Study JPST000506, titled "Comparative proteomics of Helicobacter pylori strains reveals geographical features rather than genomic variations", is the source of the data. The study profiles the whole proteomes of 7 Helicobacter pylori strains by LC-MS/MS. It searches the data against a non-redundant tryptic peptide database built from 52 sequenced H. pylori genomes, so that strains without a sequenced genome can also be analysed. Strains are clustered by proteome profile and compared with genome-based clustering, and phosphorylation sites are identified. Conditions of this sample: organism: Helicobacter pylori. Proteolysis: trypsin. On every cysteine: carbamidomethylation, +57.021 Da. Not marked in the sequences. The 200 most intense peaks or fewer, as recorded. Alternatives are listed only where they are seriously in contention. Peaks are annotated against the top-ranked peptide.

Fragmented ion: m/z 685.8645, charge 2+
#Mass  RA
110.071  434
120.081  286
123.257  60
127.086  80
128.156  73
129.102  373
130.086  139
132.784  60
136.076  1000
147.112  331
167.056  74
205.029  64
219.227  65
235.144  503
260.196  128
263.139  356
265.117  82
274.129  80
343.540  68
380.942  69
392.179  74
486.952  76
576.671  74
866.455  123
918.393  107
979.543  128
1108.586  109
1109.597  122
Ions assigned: 120.08 (Imm-F), 129.10 (y1-H2O), 130.09 (y1-NH3), 136.08 (Imm-Y), 147.11 (y1), 235.14 (a2), 263.14 (b2), 392.18 (b3), 866.46 (y7), 979.54 (y8), 1108.59 (y9), 1109.60 (y9 isotope)
Match: VYELSEFLDKK, 90%
Chemical formula: C64H99N13O20 | Error: +1.1 ppm | Neutral mass: 1369.714 Da